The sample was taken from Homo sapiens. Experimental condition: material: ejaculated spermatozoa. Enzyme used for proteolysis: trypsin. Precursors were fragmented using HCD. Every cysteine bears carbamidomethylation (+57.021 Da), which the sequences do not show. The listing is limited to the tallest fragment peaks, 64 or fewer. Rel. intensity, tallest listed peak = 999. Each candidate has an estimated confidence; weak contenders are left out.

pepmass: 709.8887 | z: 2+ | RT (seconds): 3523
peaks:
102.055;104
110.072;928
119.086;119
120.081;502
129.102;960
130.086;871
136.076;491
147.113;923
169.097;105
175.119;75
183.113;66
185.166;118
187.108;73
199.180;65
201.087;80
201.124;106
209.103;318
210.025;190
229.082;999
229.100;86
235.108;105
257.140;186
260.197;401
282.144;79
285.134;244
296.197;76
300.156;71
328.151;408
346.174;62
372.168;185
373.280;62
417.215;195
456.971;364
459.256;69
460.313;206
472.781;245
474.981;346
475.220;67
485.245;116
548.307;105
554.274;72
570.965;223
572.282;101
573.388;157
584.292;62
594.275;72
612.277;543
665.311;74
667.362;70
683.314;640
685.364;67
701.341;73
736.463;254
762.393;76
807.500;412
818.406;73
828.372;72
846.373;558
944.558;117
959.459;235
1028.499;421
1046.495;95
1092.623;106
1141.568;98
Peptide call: (+42.01)-ADVFHAYLSLLK - 99%
Modifications: acetylation on the N-terminus | Molecular formula: C68H103N15O18 | Calculated monoisotopic mass: 1417.7606 Da | Error: +1.6 ppm | Backbone bonds with an ion: 10 of 11 | Protein match: Cullin-associated NEDD8-dissociated protein 1 (CAND1, Q86VP6) | Protein positions: 392-403 | Measured neutral mass: 1417.763 Da
Annotated peaks:
b2 229.082
y1-H2O 129.102
Imm-H 110.072
y1 147.113
y1-NH3 130.086
b6 683.314
b7 846.373
b5 612.277
Imm-F 120.081
Imm-Y 136.076
y7 807.500
b3 328.151
y2 260.197
internal-HA 209.103
y6 736.463
y8(2+) 472.781
internal-FH 285.134
b8 959.459
y4 460.313
internal-FH-CO 257.140
internal-HAY 372.168
y5 573.388
y8 944.558
internal-LS 201.124
internal-AY 235.108
b10-H2O 1141.568
b9 1046.495
a2 201.087
b6-H2O 665.311
b5-H2O 594.275
b7-H2O 828.372
a3 300.156
b4 475.220
internal-LS-H2O 183.113
y3 373.280